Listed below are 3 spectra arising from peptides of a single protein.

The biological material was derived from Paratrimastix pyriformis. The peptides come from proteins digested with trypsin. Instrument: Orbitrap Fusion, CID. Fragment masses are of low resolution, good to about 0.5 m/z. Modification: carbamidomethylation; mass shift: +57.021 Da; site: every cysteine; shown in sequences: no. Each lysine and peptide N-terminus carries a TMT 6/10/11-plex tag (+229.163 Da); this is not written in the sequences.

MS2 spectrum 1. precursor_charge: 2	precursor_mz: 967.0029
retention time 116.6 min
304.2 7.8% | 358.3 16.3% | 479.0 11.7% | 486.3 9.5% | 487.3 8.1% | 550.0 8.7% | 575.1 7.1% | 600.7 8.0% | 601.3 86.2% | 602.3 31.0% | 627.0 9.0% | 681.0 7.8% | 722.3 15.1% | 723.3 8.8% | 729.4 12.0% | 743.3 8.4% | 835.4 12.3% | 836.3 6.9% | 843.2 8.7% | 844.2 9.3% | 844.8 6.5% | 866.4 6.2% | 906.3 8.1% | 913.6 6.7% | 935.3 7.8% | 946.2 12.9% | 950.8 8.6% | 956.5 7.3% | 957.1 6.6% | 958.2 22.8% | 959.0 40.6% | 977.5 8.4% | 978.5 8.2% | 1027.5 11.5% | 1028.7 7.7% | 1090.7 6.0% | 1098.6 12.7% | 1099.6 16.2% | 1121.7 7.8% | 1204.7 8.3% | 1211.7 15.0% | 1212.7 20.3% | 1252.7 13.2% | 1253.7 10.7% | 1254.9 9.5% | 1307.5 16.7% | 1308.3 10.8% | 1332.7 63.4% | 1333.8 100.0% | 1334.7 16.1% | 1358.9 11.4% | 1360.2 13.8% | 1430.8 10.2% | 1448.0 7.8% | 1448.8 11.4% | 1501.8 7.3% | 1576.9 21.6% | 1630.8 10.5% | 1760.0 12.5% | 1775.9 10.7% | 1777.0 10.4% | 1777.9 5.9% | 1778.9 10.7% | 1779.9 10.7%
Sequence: QQDGANIAAIFAAEER (0.99)
Labelled peaks: 304.2 is y2; 358.3 is b1; 486.3 is b2 or y4-18; 575.1 is y5; 601.3 is b3; 602.3 is b3 13C; 722.3 is y6; 723.3 is y6 13C; 729.4 is b5; 835.4 is y7; 836.3 is y7 13C; 956.5 is b7; 958.2 is prec-18^2; 959.0 is prec-17^2; 977.5 is y9; 1027.5 is b8; 1028.7 is b8 13C; 1090.7 is y10; 1098.6 is b9; 1204.7 is y11; 1211.7 is b10; 1332.7 is y13; 1358.9 is b11; 1430.8 is y14-17

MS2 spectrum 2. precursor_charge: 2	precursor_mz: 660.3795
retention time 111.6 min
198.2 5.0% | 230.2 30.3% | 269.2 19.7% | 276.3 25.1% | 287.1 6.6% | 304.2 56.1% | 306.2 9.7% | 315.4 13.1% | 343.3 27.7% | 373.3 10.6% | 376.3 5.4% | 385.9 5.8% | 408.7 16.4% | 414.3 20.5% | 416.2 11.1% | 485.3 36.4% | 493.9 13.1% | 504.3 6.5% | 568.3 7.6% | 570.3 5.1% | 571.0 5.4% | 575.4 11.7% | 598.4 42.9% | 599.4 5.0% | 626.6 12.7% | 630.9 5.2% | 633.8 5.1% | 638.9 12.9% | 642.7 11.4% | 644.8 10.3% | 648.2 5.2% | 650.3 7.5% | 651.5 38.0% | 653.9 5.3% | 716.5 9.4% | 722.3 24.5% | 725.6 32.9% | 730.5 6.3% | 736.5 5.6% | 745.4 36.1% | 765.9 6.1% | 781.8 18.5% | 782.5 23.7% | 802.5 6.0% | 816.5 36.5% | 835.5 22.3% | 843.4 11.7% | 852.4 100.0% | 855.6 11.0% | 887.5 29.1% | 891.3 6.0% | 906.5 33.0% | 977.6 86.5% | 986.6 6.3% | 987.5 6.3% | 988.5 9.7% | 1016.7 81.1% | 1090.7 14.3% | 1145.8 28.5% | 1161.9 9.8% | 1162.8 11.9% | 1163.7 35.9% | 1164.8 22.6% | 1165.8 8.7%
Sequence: IAAIFAAEER (0.99)
Labelled peaks: 287.1 is y2-17; 304.2 is y2; 315.4 is a1; 343.3 is b1; 414.3 is b2; 416.2 is y3-17; 485.3 is b3; 504.3 is y4; 570.3 is a4; 575.4 is y5; 598.4 is b4; 599.4 is b4 13C; 651.5 is prec-18^2; 722.3 is y6; 745.4 is b5; 816.5 is b6; 835.5 is y7; 887.5 is b7; 906.5 is y8; 977.6 is y9; 1016.7 is b8; 1145.8 is b9

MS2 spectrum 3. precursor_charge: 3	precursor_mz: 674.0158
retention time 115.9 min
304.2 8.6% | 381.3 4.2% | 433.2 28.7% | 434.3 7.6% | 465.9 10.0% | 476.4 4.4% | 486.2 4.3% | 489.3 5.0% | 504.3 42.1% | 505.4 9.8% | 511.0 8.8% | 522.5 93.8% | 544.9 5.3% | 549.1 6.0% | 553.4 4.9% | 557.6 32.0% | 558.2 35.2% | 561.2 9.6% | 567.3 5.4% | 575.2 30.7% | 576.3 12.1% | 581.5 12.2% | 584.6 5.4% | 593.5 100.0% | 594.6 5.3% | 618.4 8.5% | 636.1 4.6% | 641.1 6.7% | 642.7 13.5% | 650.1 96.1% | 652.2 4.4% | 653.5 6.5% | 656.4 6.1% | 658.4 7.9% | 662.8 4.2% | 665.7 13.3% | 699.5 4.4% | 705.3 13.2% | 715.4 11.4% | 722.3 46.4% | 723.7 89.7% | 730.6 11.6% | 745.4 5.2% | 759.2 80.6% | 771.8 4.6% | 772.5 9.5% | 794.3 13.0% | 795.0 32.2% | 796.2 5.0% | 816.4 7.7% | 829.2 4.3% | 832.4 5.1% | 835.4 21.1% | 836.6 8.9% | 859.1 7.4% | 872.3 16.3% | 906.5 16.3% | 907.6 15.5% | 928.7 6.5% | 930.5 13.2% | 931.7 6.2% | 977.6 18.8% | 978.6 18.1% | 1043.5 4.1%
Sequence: SQQDGANIAAIFAAEER (0.99)
Labelled peaks: 304.2 is y2; 433.2 is y3; 434.3 is y3 13C; 465.9 is b7^2; 486.2 is y4-18; 489.3 is y9^2; 504.3 is y4; 505.4 is y4 13C; 522.5 is b8^2; 557.6 is b9^2; 575.2 is y5; 576.3 is y5 13C; 593.5 is b10^2; 650.1 is b11^2; 705.3 is y6-17; 722.3 is y6; 723.7 is b12^2; 745.4 is b5; 759.2 is b13^2; 794.3 is b14^2; 816.4 is b6; 835.4 is y7; 836.6 is y7 13C; 859.1 is b15^2; 906.5 is y8; 930.5 is b7; 931.7 is b7 13C; 977.6 is y9; 1043.5 is b8

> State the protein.
Profilin (PAPYR_7063, A0ABQ8UHU8).

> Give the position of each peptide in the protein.
SQQDGANIAAIFAAEER (38-54), QQDGANIAAIFAAEER (39-54), IAAIFAAEER (45-54).

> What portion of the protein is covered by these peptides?
17 of 146 residues covered (12%).